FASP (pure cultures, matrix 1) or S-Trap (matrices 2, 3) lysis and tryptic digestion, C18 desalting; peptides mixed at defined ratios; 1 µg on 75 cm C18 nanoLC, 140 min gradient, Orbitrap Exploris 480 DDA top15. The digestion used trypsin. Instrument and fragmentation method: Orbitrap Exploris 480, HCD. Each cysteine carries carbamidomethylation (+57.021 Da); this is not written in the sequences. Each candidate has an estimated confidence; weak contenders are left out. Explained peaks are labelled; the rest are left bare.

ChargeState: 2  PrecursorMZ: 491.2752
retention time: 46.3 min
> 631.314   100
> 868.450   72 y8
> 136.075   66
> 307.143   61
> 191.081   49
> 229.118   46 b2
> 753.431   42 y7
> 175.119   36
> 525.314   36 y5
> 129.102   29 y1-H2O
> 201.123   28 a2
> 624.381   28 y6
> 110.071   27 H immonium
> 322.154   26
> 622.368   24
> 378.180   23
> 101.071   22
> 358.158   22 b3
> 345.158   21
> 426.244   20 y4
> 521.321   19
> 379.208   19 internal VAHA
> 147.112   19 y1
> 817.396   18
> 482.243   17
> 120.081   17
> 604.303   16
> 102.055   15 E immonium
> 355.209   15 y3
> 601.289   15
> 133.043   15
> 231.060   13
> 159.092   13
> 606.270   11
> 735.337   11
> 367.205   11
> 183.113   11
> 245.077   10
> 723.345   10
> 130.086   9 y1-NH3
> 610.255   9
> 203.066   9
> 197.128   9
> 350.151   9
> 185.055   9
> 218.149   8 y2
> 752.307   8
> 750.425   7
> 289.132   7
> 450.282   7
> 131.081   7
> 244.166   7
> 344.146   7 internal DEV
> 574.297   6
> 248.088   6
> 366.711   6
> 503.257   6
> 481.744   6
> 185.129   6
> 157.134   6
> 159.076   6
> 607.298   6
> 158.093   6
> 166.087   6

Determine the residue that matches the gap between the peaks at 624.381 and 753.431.
Gap 129.050: glutamate (E), residue mass 129.043.

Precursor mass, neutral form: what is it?
980.536 Da, found by subtracting 1.00728 from the m/z and multiplying the difference by 2.

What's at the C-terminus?
K (lysine).

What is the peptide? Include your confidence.
IDEVVAHAK
Conf.: near certain